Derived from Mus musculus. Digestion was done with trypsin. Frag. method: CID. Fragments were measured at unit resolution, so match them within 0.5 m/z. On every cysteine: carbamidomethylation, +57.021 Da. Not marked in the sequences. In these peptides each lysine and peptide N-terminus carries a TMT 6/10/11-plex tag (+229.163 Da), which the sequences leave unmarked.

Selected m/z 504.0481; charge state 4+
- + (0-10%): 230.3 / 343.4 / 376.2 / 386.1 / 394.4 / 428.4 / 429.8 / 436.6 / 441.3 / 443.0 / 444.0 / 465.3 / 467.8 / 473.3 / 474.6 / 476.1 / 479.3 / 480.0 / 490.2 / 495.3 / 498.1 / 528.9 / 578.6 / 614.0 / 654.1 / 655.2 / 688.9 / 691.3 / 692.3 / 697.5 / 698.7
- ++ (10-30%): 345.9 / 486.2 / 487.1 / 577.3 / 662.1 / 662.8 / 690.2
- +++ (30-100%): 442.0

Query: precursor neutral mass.
M = (m/z − 1.00728) × 4 = 2012.163 Da.

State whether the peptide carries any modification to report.
Modifications to report: none.

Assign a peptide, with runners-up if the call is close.
FSILPAVFHPGNQK, secure, 98%

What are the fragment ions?
345.9,b4 2+
376.2,y1
442.0,y10 3+
479.3,b7 2+
486.2,y2-H2O
528.9,y7 2+
577.3,b3
578.6,y8 2+
614.0,y9 2+
662.8,y10 2+
690.2,b4 or b11-NH3 2+